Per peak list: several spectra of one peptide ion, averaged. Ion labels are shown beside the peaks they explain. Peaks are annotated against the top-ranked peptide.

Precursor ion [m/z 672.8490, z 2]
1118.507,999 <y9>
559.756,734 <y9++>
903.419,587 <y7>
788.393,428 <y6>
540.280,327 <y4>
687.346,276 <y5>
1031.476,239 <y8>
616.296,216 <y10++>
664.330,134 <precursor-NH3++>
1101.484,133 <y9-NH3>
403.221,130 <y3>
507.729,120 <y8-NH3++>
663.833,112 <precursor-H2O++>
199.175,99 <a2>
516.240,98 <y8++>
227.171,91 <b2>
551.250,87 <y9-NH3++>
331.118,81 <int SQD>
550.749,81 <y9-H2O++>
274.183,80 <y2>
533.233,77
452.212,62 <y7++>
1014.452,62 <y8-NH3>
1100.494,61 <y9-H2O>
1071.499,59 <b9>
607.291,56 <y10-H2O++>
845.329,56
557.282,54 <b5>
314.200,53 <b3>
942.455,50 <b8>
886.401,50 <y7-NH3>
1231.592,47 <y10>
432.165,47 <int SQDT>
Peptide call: LISQDTFHEVR
Posterior probability: 0.99
Mods: none | Theoretical neutral mass: 1343.6834 Da | Explained intensity: 98% | Cleavages seen: 9 of 10

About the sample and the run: The sample comes from Zea mays. Fragmentation used: CID.